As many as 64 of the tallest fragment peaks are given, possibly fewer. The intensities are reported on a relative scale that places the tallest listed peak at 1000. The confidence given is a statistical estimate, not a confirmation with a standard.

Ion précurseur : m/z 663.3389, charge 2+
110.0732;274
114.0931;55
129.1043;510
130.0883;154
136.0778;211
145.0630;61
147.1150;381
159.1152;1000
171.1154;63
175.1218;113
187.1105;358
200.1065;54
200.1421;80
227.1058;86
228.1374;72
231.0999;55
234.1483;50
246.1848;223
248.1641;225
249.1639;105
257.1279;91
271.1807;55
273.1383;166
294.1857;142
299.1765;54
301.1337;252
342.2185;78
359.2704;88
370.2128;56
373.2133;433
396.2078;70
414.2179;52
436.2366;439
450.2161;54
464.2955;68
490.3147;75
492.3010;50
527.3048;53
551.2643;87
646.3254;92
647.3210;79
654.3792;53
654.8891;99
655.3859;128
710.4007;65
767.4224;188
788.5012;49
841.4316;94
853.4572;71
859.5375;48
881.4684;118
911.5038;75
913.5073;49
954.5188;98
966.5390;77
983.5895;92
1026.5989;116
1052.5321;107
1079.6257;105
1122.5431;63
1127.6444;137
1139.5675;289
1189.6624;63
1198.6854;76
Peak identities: 129.1043 y_1-H2O; 130.0883 y_1-NH3; 136.0778 Y immonium; 147.1150 y_1; 159.1152 a_2; 187.1105 b_2; 246.1848 y_2; 359.2704 y_3; 490.3147 y_4; 710.4007 y_6; 767.4224 y_7; 881.4684 y_8; 1052.5321 y_10; 1122.5431 y_11-NH3; 1139.5675 y_11
Peptide: SVSGNNGGYMIVK
Match probability: 0.99
Mods: none; Formula: C56H92N16O19S; Monoisotopic mass: 1324.6445 Da; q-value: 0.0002; Neutral mass: 1324.663 Da

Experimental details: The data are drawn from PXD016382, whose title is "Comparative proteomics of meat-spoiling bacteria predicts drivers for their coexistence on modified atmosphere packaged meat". Sample details: material: bacterial cells; medium: meat simulation medium; time: exponential growth phase. Proteins were proteolysed with trypsin. Precursors were fragmented using HCD; instrument: Q Exactive HF-X.